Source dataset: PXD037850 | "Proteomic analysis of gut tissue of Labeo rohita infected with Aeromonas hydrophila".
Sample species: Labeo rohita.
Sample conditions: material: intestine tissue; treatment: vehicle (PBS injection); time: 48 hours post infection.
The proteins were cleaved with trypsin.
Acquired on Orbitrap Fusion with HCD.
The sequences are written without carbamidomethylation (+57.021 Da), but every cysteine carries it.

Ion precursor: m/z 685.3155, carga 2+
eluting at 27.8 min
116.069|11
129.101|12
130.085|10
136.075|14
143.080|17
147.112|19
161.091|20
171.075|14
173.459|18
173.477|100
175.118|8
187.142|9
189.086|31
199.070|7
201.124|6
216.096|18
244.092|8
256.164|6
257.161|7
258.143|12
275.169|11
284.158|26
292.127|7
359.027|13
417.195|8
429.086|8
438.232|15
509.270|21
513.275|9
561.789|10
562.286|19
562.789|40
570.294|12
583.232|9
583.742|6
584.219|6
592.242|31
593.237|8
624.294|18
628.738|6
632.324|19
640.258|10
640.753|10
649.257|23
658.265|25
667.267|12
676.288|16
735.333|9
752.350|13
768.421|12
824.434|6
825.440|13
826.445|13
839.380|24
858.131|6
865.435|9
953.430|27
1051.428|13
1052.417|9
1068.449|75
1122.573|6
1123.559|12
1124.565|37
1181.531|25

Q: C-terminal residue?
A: Lysine, symbol K.

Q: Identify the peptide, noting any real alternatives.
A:
1. STIDNSQDAYQK, 99%

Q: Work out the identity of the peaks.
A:
  129.10 y1-H2O+
  130.09 y1-NH3+
  136.08 imm(Y)
  147.11 y1+
  161.09 a2+
  171.08 b2-H2O+
  189.09 b2+
  257.16 y2-H2O+
  258.14 y2-NH3+
  275.17 y2+
  284.16 b3-H2O+
  417.20 b4+
  438.23 y3+
  509.27 y4+
  624.29 y5+
  735.33 y6-NH3+
  752.35 y6+
  839.38 y7+
  953.43 y8+
  1051.43 y9-NH3+
  1068.45 y9+
  1181.53 y10+

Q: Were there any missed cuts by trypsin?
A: No missed sites.

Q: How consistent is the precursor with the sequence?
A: A theoretical m/z of 685.3151 puts the error at +0.5 ppm.

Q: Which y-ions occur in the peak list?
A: y1, y2, y3, y4, y5, y6, y7, y8, y9 and y10.